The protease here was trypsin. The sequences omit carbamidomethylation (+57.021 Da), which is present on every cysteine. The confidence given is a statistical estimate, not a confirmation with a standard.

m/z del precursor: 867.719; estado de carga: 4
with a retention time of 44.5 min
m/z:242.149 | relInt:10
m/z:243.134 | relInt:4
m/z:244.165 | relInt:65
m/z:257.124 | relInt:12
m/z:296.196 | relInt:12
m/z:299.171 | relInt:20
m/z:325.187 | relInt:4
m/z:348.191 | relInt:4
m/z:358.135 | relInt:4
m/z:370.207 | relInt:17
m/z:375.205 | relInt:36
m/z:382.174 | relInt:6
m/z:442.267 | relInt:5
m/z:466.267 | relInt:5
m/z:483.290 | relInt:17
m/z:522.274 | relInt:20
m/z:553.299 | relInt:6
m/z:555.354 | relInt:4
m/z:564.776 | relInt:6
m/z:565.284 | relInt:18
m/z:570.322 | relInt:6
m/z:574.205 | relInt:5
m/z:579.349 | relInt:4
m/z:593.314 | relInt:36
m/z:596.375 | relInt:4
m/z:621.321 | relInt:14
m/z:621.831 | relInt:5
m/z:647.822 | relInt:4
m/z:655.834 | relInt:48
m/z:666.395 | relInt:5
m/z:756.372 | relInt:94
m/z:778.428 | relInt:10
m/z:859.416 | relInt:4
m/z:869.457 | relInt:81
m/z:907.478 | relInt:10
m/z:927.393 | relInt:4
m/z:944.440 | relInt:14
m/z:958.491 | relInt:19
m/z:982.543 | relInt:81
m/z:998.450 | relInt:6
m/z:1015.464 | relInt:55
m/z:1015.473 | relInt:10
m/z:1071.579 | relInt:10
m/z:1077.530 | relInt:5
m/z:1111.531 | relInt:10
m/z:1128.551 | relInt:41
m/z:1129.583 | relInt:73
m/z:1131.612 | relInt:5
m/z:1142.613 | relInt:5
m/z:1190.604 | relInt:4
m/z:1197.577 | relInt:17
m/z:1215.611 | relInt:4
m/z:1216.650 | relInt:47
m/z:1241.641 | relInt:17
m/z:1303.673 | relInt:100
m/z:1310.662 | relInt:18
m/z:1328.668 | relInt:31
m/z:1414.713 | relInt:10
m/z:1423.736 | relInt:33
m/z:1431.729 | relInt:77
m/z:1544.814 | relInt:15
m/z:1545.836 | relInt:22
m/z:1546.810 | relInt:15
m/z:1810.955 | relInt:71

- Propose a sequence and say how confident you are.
  1. NNESEKLEALLSLIANALLQSSFLLYAFMPK | almost certain

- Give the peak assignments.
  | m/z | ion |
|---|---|
| 242.15 | int(LQ) |
| 243.13 | int(LE) |
| 244.17 | y2 |
| 257.12 | int(ANA) |
| 299.17 | int(IAN) |
| 348.19 | int(SFL) |
| 358.14 | b3 |
| 370.21 | int(IANA) |
| 375.21 | y3 |
| 382.17 | int(YAF) |
| 442.27 | int(KLEA) |
| 522.27 | y4 |
| 564.78 | b10²⁺ |
| 574.21 | b5 |
| 593.31 | y5 |
| 621.32 | b11²⁺ |
| 655.83 | b12-H2O²⁺ |
| 756.37 | y6 |
| 869.46 | y7 |
| 927.39 | b8-NH3 |
| 944.44 | b8 |
| 982.54 | y8 |
| 998.45 | b9-NH3 |
| 1015.47 | b9 |
| 1111.53 | b10-NH3 |
| 1128.55 | b10 |
| 1216.65 | y10 |
| 1241.64 | b11 |
| 1303.67 | y11 |
| 1310.66 | b12-H2O |
| 1328.67 | b12 |
| 1414.71 | y12-NH3 |
| 1423.74 | b13-H2O |
| 1431.73 | y12 |
| 1544.81 | y13 |
| 1810.96 | b17 |

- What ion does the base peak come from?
  m/z 1303.673 represents y11, namely the last 11 residues (SSFLLYAFMPK), charge 1+.

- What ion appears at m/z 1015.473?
  m/z 1015.473 corresponds to b9, i.e. the first 9 residues (NNESEKLEA), charge 1+.

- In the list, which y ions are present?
  y2, y3, y4, y5, y6, y7, y8, y10, y11, y12 and y13.